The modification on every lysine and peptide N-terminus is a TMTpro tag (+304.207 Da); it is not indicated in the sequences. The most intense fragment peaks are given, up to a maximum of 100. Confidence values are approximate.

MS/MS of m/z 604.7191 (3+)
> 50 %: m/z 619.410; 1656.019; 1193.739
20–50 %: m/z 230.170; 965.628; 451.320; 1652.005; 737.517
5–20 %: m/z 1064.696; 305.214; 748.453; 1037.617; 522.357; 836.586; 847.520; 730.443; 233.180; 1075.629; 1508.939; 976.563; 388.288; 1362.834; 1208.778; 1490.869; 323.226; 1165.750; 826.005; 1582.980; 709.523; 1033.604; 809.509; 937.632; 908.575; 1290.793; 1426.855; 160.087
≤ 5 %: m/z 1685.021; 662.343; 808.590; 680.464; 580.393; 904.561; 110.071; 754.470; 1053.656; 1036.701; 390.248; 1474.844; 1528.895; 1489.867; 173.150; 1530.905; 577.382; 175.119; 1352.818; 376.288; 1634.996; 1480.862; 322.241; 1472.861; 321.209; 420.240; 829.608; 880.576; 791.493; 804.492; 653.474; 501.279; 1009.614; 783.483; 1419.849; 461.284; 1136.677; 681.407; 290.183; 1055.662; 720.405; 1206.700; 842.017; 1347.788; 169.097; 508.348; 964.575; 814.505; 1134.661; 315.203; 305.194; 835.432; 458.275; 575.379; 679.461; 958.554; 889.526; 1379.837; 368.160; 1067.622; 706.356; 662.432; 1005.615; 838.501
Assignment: KVEVEPAK
Conf.: 0.99
Modifications: only the fixed ones | Formula: C64[13C]21H145N13[15N]6O22 | Precursor mass error: +0.9 ppm | Intensity explained: 49% | Bond coverage: 7 of 7 | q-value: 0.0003 | Source protein: Titin (Ttn, A2ASS6) | Residues: 10424-10431
Peaks accounted for: 169.097 -> int. PA | 305.214 -> intact tag | 451.320 -> y1 | 522.357 -> y2 | 619.410 -> y3 | 709.523 -> a1 | 730.443 -> y4-18 | 737.517 -> b1 | 748.453 -> y4 | 808.590 -> a2 | 836.586 -> b2 | 847.520 -> y5 | 937.632 -> a3 | 958.554 -> y6-18 | 965.628 -> b3 | 976.563 -> y6 | 1036.701 -> a4 | 1064.696 -> b4 | 1075.629 -> y7 | 1165.750 -> a5 | 1193.739 -> b5 | 1290.793 -> b6

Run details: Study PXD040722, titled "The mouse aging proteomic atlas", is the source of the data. The specimen is from Mus musculus. Sample details: strain: C57BL/6J; genotype: wild type; mixed in run: ages 6, 15, 24 and 30 months. Digest: trypsin. Acquisition instrument: Orbitrap Fusion Lumos.